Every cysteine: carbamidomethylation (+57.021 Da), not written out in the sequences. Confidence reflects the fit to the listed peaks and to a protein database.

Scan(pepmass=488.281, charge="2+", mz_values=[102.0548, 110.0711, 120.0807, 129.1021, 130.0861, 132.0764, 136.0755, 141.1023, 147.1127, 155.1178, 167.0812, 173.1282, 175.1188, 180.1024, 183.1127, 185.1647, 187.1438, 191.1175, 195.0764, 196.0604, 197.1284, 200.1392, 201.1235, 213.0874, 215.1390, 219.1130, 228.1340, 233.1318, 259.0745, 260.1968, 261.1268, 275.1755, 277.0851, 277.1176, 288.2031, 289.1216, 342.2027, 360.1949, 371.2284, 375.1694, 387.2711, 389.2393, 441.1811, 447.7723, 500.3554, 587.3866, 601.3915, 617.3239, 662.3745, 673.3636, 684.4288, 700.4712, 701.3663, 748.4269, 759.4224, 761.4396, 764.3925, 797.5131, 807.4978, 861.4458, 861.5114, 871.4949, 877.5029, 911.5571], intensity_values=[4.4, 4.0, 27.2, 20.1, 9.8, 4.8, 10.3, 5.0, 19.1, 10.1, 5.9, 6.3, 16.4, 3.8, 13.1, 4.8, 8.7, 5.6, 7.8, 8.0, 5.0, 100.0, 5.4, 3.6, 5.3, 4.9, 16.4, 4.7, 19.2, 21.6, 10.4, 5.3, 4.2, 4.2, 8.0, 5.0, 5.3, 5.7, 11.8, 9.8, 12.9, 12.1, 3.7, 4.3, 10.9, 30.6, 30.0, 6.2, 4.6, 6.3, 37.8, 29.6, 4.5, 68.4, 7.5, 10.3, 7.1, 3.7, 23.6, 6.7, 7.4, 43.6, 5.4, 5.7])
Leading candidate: NIM(+15.99)LVELK [0.99]
Mods: oxidation on M3
Chemical formula: C43H78N10O13S
Theoretical neutral mass: 974.5471 Da
Intensity explained: 46%
Bond coverage: 6 of 7
Residues whose order the peaks leave open: L4-V5
Marked peaks:
imm E 102.0548
y1-H2O 129.1021
y1-NH3 130.0861
y1 147.1127
a2 200.1392
b2 228.1340
y2 260.1968
int. LVE 342.2027
int. M(+15.99)LV 360.1949
y3-H2O 371.2284
b3 375.1694
y3 389.2393
y5 601.3915
y6-CH4SO 684.4288
y6 748.4269
y7-CH4SO 797.5131
y7 861.5114

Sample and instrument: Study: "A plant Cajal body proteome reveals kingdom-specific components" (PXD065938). Sample species: Nicotiana benthamiana. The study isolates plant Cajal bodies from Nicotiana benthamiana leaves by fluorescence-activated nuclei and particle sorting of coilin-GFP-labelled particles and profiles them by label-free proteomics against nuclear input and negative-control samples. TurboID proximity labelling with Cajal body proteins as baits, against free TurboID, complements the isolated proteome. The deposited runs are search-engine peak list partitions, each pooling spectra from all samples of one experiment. Conditions of this sample: material: leaf nuclear fractions and isolated Cajal bodies; extract: fluorescence-activated sorted nuclei and particles, crosslink reversed; method: label-free, Orbitrap Exploris 480, top20 HCD; pooled peak list. Digestion enzyme: trypsin. Charge deconvolution was applied to those fragments whose charge was readable.